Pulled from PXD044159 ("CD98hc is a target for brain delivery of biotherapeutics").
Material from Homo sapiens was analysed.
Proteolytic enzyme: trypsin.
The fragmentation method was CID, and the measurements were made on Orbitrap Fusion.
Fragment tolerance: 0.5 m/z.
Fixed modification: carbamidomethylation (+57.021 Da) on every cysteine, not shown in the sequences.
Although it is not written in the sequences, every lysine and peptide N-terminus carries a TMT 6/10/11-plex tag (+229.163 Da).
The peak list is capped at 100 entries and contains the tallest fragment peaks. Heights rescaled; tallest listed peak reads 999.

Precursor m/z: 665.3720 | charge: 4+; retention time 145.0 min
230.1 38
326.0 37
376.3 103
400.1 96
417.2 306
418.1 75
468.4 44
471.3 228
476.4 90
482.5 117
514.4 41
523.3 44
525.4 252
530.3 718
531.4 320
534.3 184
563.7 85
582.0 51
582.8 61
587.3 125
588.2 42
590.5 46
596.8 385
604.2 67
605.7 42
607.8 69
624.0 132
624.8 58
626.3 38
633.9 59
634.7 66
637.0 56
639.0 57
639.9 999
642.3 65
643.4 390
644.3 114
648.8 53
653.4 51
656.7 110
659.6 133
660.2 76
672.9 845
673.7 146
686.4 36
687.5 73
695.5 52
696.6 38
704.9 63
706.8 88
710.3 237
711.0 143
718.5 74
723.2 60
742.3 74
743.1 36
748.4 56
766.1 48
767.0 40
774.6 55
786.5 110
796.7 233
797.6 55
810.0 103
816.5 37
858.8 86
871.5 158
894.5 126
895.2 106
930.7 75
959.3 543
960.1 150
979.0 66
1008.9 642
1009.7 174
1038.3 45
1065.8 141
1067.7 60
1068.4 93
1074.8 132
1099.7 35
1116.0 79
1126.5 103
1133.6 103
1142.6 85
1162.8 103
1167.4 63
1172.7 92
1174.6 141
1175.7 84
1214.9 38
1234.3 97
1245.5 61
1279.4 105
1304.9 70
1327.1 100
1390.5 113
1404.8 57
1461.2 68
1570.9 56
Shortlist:
- LLHGYQPAHPTFPVEVLINAGR (confidence 98%)
Mods: only the fixed ones | Matched intensity: 48% | Cleavages seen: 11 of 21 | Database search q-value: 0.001 | From protein: Laminin subunit alpha-5 (LAMA5, O15230) | Position in protein: 1302-1323 | Neutral mass: 2657.459 Da | Specificity: one end was not made by the enzyme | Stretches of unproven order: L1-Q6, P7-H9, P10-T11, N19-A20, G21-R22
Fragment assignments: 417.2 y4 | 530.3 y5 | 643.4 y6 | 742.3 y7 | 871.5 y8 | 1067.7 y10 | 534.3 y10(2+) | 607.8 y11(2+) | 706.8 y13(2+) | 471.3 b6(2+) | 624.0 b9(2+) | 482.5 b11(3+) | 796.7 b12(2+) | 563.7 b13(3+) | 894.5 b14(2+) | 596.8 b14(3+) | 959.3 b15(2+) | 639.9 b15(3+) | 1008.9 b16(2+) | 810.0 b20(3+) | 400.1 y4-17 | 418.1 y4 isotope | 531.4 y5 isotope | 644.3 y6 isotope